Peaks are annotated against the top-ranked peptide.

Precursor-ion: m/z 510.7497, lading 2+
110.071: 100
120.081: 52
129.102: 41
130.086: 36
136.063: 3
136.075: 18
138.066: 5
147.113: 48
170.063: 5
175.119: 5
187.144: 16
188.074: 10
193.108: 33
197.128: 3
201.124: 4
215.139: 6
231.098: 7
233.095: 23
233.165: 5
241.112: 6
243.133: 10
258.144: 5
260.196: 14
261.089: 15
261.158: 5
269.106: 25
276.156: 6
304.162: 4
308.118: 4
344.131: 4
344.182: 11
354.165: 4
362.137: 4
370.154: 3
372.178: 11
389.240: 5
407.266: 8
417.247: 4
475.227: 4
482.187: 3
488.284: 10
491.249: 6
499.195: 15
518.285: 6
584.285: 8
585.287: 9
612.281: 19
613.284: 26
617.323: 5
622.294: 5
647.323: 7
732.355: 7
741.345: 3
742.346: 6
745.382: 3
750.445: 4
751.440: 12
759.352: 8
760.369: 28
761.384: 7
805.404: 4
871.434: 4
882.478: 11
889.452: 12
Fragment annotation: {"129.102": "y1-H2O", "130.086": "y1-NH3", "147.113": "y1", "233.095": "a2", "258.144": "y2-H2O", "261.089": "b2", "276.156": "y2", "354.165": "ELE-H2O internal", "372.178": "ELE internal", "389.240": "y3", "518.285": "y4", "647.323": "y5", "871.434": "y7-H2O", "889.452": "y7"}
Match: MELEELEK
Posterior probability: 99%
Modified residues: none
Elemental formula: C43H73N9O17S
Precursor mass error: +0.3 ppm
Intensity explained: 28%
Cleavages seen: 7 of 7
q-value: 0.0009
Precursor neutral mass: 1019.485 Da
Residues the ladder does not order: none
Another precursor seems to contribute: HMTEIFIK/2 at m/z 509.77, with y2 260.196, b2 269.106, b3 370.154, y3 407.266, b4 499.195, b5 612.281, b6 759.352

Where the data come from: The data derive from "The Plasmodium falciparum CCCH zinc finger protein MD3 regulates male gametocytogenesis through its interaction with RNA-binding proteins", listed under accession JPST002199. Conditions of this sample: organism: Plasmodium falciparum. Proteins were digested with trypsin. Precursors were fragmented using HCD.